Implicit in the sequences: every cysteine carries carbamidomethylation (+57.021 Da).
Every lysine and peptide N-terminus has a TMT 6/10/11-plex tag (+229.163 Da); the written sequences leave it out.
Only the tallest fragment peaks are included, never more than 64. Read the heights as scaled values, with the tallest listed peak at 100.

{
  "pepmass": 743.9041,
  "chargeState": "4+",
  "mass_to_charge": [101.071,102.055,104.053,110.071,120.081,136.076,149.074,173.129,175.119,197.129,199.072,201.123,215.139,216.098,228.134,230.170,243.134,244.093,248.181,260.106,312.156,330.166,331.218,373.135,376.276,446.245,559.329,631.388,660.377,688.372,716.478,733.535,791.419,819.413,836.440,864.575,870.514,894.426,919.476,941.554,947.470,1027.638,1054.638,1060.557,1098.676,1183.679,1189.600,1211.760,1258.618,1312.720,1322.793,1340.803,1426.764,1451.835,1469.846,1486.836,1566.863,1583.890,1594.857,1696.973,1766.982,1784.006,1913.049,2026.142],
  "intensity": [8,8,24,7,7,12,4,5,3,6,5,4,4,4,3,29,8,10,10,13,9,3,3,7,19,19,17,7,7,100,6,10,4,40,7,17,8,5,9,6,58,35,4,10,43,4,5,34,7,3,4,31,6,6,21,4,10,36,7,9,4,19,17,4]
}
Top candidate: TDLEMQIESLNEELAYMKK (99%)
Modified residues: only the fixed ones
Formula: C122[13C]12H221N26[15N]3O41S2
Bond coverage: 18 of 18
Precursor neutral mass: 2971.587 Da
Peak labels:
| m/z | ion |
|---|---|
| 376.276 | y1 |
| 733.535 | y2 |
| 864.575 | y3 |
| 1027.638 | y4 |
| 1098.676 | y5 |
| 1211.760 | y6 |
| 1340.803 | y7 |
| 1469.846 | y8 |
| 1583.890 | y9 |
| 1696.973 | y10 |
| 1784.006 | y11 |
| 1913.049 | y12 |
| 2026.142 | y13 |
| 331.218 | b1 |
| 446.245 | b2 |
| 559.329 | b3 |
| 688.372 | b4 |
| 819.413 | b5 |
| 947.470 | b6 |
| 1060.557 | b7 |
| 1189.600 | b8 |
| 1322.793 | y7-H2O |
| 1451.835 | y8-H2O |
| 1566.863 | y9-NH3 |
| 1766.982 | y11-NH3 |
| 1258.618 | b9-H2O |
| 660.377 | a4 |
| 791.419 | a5 |
| 919.476 | a6 |
| 173.129 | int(SL-CO) |
| 201.123 | int(SL) |
| 215.139 | int(LE-CO) |
| 216.098 | int(NE-CO) |
| 228.134 | int(LN) |
| 243.134 | int(LE) |
| 244.093 | int(NE) |
| 260.106 | int(MQ) |
| 312.156 | int(IES-H2O) |
| 330.166 | int(IES) |
| 373.135 | int(NEE) |
| 101.071 | imm(Q) |
| 102.055 | imm(E) |
| 104.053 | imm(M) |
| 136.076 | imm(Y) |
| 230.170 | intact tag |

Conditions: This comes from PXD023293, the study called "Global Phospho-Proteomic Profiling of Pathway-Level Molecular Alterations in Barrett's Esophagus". The biological material was derived from Homo sapiens. Sample details: material: esophageal biopsy; multiplexed: Barrett's esophagus, paired adjacent normal and non-Barrett's control biopsies. Digestion: trypsin. Measurements were performed with Q Exactive HF-X as the instrument. Note that fragments of known charge are reported as if singly charged.